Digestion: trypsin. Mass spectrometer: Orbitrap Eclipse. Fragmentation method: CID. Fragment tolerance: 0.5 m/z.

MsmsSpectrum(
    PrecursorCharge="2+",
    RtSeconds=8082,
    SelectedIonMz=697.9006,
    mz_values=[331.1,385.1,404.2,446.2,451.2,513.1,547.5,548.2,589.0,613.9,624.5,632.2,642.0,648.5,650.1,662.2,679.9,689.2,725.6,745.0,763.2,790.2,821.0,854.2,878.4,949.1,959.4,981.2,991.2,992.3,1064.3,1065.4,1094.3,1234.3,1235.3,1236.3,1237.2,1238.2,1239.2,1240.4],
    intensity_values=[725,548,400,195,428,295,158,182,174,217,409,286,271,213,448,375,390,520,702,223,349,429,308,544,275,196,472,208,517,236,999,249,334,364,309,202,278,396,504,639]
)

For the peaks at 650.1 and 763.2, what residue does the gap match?
The peaks are 113.1 apart, matching leucine or isoleucine (L/I) with residue mass 113.1.

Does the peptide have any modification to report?
Yes. Modification entry: a TMTpro tag on the N-terminus.

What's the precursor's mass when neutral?
Taking the proton mass 1.00728 off the m/z and then multiplying by 2 gives 1393.787 Da.

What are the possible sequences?
(tmtpro)-VFVLGEDVGR (99%)

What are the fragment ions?
b7 1064.3
y3 331.1
y9 991.2
b3 650.1
b1 404.2
b4 763.2
y6 or b3-H2O 632.2
b7 13C 1065.4
y9 13C 992.3
y7 745.0
y4 446.2

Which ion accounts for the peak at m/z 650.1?
m/z: 650.1 | Ion: b3 | Description: the first 3 residues (VFV), charge 1+

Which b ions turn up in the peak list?
b1, b3, b4 and b7.

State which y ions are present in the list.
y3, y4, y7 and y9.